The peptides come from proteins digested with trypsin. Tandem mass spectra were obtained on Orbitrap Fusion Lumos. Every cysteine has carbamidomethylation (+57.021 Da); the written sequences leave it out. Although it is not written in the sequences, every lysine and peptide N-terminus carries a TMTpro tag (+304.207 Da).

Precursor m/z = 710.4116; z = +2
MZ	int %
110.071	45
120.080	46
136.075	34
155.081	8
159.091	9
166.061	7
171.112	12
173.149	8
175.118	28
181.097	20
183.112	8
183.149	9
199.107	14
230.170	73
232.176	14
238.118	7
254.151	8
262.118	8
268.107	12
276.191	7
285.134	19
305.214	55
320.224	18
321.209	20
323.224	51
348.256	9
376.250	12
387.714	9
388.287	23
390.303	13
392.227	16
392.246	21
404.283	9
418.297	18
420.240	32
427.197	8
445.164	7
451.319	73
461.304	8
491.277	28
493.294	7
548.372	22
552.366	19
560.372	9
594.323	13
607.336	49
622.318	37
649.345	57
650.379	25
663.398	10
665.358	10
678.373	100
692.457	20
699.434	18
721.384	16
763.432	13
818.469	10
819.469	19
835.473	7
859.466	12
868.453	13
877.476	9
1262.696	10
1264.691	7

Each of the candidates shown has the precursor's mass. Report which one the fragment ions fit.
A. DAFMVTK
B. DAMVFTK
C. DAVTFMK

Pick B, DAMVFTK. Compare the matched b and y ions: 5 for A, 8 for B and 3 for C.

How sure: confident
Peak labels: 451.319: y1, 552.366: y2, 699.434: y3, 420.240: b1, 491.277: b2, 622.318: b3, 721.384: b4, 868.453: b5, 392.246: a1, 594.323: a3, 120.080: immonium F, 305.214: tag ion